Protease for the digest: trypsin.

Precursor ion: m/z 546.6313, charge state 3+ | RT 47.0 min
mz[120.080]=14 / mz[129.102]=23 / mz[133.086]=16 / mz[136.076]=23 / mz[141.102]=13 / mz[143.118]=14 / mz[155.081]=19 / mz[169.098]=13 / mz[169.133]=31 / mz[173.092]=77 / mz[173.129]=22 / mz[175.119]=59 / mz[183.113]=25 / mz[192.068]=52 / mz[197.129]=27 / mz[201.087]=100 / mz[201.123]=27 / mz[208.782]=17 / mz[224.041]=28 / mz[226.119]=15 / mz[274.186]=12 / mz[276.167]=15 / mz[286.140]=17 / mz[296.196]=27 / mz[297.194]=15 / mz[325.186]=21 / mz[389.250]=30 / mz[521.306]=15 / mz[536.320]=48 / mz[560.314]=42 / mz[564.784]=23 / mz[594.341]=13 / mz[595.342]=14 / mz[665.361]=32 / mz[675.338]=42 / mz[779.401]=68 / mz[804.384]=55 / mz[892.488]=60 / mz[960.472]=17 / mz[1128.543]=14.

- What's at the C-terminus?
  Arginine [R].

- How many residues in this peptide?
  It contains 16 residues.

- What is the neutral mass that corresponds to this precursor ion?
  1636.872 Da, which is the difference m/z − 1.00728 multiplied by 3.

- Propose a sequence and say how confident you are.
  VTIPVPAGVEDGQTVR
Assignment confidence: 99%

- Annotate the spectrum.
  m/z 173.13: a2
m/z 175.12: y1
m/z 183.11: b2-H2O
m/z 201.12: b2
m/z 226.12: int. PAG
m/z 274.19: y2
m/z 286.14: int. GVE
m/z 296.20: b3-H2O
m/z 325.19: int. VPAG
m/z 521.31: int. PVPAGV
m/z 560.31: y5
m/z 564.78: y11^2
m/z 675.34: y6
m/z 804.38: y7
m/z 960.47: y9

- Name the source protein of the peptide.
  DnaJ homolog subfamily A member 3, mitochondrial (Dnaja3, Q99M87), residues 304 to 319.

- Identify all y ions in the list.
  y1, y2, y5, y6, y7, y9 and y11.

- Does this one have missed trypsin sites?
  It has none.

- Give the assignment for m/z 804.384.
  At m/z 804.384 the ion is y7, which denotes the last 7 residues (EDGQTVR), charge 1+.